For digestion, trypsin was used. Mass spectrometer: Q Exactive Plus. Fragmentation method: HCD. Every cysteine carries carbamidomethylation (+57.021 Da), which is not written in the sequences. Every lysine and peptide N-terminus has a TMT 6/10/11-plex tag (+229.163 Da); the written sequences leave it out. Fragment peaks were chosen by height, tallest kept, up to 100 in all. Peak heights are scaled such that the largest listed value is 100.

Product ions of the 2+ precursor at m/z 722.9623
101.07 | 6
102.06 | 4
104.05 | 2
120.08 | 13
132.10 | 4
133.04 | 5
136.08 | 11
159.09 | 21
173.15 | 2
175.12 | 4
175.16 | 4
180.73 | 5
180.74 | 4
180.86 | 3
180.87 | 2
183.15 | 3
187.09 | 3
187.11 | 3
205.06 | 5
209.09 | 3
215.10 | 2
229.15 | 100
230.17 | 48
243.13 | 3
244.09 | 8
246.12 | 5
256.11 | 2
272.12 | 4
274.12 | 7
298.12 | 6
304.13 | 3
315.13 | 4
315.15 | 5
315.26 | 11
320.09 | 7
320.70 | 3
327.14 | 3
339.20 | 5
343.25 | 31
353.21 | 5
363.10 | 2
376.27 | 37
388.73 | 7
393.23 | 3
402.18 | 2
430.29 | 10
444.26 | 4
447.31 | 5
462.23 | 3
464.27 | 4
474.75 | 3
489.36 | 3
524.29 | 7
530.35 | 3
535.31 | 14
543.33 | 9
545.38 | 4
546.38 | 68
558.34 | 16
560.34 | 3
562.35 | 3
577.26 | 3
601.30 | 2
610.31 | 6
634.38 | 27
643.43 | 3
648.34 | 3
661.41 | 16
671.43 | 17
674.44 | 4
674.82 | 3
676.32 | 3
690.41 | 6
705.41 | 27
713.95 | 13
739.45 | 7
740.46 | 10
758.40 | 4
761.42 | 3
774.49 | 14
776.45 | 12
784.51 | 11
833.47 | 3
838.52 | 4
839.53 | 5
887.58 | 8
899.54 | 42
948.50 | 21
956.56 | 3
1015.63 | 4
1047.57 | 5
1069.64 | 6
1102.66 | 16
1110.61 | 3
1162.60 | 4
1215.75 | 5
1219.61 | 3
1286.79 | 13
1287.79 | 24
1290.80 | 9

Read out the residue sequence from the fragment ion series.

For the precursor at m/z 722.9623 in charge state 2+, the neutral mass is 1443.910 Da.

The y series goes from the C-terminus, and its starting value is water plus a proton (19.018):
y1 376.27: +357.25 = K(+229.16)
y2 489.36: +113.09 = L/I
y3 546.38: +57.02 = G
y4 661.41: +115.03 = D
y5 774.49: +113.08 = L/I
y6 887.58: +113.09 = L/I
y7 1015.63: +128.05 = Q
y8 1102.66: +87.03 = S
From: last y ion; to: whole peptide (MH+); difference: 342.26 = L/I with the terminal +229.16

b series from the N-terminal end, starting value H+ (1.007):
b1 343.25: +342.24 = L/I with the terminal +229.16
b2 430.29: +87.04 = S
b3 558.34: +128.05 = Q
b4 671.43: +113.09 = L/I
b5 784.51: +113.08 = L/I
b6 899.54: +115.03 = D
b7 956.56: +57.02 = G
b8 1069.64: +113.08 = L/I
From the last b ion up to MH+ less water: 357.27 = K(+229.16)

Peptide match LSQLIDGLK; calc. mass 1443.907 Da. Note that the steps do not separate L from I.

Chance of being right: 99%
Annotated peaks: 376.27 y1+; 489.36 y2+; 546.38 y3+; 661.41 y4+; 774.49 y5+; 887.58 y6+; 1015.63 y7+; 1102.66 y8+; 343.25 b1+; 430.29 b2+; 558.34 b3+; 671.43 b4+; 784.51 b5+; 899.54 b6+; 956.56 b7+; 1069.64 b8+; 315.26 a1+; 530.35 a3+; 643.43 a4+; 713.95 p-H2O++; 101.07 Imm-Q; 230.17 intact tag